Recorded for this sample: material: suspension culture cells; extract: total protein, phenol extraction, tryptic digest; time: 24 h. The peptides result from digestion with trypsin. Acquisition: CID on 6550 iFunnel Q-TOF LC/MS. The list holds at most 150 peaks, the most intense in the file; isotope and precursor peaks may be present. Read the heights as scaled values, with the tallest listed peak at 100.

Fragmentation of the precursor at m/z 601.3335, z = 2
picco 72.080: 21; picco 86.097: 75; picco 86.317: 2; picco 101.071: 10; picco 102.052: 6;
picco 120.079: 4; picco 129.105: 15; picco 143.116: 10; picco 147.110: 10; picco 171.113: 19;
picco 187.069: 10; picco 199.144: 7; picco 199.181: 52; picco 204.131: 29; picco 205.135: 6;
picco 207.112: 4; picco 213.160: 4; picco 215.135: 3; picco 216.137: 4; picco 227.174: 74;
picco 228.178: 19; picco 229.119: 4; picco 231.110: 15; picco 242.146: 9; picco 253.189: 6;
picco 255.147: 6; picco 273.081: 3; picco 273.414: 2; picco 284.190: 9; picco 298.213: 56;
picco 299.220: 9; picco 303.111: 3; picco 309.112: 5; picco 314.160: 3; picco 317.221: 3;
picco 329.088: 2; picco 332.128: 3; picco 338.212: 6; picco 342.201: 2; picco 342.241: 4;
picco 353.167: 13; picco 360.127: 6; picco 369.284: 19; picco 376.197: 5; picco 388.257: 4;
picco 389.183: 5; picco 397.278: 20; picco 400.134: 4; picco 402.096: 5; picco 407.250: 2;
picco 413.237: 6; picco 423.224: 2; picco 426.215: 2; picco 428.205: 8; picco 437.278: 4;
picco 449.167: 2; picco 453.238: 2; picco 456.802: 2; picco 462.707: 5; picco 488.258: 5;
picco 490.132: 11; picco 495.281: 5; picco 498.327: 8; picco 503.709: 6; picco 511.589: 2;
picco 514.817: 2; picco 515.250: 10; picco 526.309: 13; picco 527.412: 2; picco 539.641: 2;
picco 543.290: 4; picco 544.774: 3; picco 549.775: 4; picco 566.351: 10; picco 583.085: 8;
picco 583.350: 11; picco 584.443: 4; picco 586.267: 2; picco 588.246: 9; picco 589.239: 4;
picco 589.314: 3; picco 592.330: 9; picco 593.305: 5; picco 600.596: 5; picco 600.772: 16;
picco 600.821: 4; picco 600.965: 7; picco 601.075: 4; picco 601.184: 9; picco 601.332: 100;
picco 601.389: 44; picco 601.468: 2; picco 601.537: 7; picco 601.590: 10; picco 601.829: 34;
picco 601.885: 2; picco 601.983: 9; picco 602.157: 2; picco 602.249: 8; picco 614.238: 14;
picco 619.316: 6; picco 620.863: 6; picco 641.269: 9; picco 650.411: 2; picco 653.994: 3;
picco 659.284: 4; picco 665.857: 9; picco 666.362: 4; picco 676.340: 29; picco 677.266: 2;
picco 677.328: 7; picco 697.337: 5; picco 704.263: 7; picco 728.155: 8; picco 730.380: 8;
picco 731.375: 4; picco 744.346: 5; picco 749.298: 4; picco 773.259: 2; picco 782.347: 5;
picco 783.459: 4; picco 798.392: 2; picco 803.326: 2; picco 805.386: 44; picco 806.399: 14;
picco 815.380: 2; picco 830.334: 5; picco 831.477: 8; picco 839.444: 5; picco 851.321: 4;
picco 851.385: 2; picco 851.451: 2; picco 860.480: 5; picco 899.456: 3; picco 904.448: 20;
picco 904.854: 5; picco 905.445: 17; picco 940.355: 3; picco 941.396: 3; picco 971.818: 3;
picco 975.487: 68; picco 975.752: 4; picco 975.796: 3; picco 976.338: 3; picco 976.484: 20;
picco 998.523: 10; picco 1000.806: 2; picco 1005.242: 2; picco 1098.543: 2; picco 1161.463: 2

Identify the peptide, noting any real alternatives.
LLAVENCAALGK (confidence 99%)

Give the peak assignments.
147.11 -> y1 | 204.13 -> y2 | 317.22 -> y3 | 388.26 -> y4 | 676.34 -> y7 | 805.39 -> y8 | 904.45 -> y9 | 975.49 -> y10 | 488.26 -> y10^2+ | 227.17 -> b2 | 298.21 -> b3 | 397.28 -> b4 | 998.52 -> b10 | 199.18 -> a2 | 369.28 -> a4 | 592.33 -> p-18^2+ | 601.33 -> p^2+ | 143.12 -> internal AV-28 | 171.11 -> internal AV | 229.12 -> internal VE | 242.15 -> internal ALG | 413.24 -> internal LAVE | 72.08 -> imm V | 86.10 -> imm L/I | 205.14 -> y2 M+1 | 228.18 -> b2 M+1 | 905.45 -> y9 M+1

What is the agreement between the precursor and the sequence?
The expected m/z is 601.3341, making the error -1.0 ppm.

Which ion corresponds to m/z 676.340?
m/z 676.340 is y7: the last 7 residues (NCAALGK), charge 1+.

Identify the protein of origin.
Serine/threonine-protein phosphatase 2A 65 kDa regulatory subunit A beta isoform (L484_007859, W9S8G9, Morus notabilis), residues 220 to 231.

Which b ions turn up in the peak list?
b2, b3, b4 and b10.